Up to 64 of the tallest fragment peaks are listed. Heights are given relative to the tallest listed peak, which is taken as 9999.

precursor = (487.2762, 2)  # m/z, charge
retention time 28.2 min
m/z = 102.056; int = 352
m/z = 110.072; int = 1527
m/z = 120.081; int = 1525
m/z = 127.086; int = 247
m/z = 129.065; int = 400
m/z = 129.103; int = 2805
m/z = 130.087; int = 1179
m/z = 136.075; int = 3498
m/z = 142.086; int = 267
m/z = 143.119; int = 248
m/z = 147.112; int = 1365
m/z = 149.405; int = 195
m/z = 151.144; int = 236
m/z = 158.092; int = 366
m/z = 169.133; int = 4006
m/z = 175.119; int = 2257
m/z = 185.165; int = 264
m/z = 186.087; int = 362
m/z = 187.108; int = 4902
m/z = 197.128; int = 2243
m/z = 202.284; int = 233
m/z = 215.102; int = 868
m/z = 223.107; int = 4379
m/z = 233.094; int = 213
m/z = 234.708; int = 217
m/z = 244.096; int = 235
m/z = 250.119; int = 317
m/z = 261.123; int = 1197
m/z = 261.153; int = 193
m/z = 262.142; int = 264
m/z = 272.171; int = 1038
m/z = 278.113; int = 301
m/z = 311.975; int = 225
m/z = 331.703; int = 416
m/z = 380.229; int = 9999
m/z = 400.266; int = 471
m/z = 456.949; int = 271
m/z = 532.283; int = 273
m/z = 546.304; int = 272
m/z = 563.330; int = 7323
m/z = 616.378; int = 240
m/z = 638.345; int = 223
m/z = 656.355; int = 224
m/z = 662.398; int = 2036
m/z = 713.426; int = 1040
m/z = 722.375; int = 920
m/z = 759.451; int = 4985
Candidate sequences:
  DVPVYKPR | 99%
Modified residues: none; Monoisotopic mass: 972.5393 Da; Precursor mass error: -1.5 ppm; Bond coverage: 6 of 7; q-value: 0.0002; Residues whose order the peaks leave open: D1-V2
Fragment ions: 136.075 imm Y, 158.092 y1-NH3+, 169.133 internal VP-CO, 175.119 y1+, 187.108 a2+, 197.128 internal VP, 215.102 b2+, 272.171 y2+, 331.703 y5++, 380.229 y6++, 400.266 y3+, 546.304 y4-NH3+, 563.330 y4+, 662.398 y5+, 759.451 y6+

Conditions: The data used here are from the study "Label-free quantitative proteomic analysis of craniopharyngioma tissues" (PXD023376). Organism of origin: Homo sapiens. Experimental condition: material: tumor tissue; clinical group: adamantinomatous craniopharyngioma. enzyme=trypsin. MS instrument: Q Exactive Plus | fragmentation: HCD.